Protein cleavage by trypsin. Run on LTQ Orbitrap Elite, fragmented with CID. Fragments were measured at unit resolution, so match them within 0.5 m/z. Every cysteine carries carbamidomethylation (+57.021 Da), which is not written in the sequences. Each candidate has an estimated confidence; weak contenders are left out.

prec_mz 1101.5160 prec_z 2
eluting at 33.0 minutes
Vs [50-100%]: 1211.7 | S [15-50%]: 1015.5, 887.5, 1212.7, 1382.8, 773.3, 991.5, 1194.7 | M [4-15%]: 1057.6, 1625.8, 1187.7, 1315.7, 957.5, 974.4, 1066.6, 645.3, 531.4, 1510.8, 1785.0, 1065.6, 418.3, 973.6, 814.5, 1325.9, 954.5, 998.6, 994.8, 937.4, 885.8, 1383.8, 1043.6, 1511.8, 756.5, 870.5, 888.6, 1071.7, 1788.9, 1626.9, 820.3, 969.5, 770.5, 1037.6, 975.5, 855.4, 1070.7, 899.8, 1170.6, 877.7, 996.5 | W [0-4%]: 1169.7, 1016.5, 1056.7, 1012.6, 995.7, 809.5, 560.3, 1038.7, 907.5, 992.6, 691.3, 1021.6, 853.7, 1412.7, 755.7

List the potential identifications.
VNAEYDQGNPVQNQNLNER
Confidence: very high

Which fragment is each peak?
ion	m/z
y3	418.3
y4	531.4
b5-NH3	560.3
y5	645.3
y6-NH3	756.5
y6	773.3
b7	820.3
y7-NH3	870.5
y7	887.5
y7 13C	888.6
b9-H2O	973.6
b9-NH3	974.4
b9-NH3 13C	975.5
b9	991.5
b9 13C	992.6
y8-NH3	998.6
y8	1015.5
y8 13C	1016.5
b10-H2O	1070.7
b11-H2O	1169.7
b11-NH3	1170.6
b11	1187.7
y10-NH3	1194.7
y10	1211.7
y10 13C	1212.7
b12	1315.7
y12	1382.8
y12 13C	1383.8
b13-NH3	1412.7
y13	1510.8
y13 13C	1511.8
y14	1625.8
y14 13C	1626.9
b16	1785.0
y15	1788.9

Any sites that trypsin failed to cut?
No.

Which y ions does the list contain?
y3, y4, y5, y6, y7, y8, y10, y12, y13, y14 and y15.

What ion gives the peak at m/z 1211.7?
The peak at m/z 1211.7 is y10: the last 10 residues (PVQNQNLNER), charge 1+.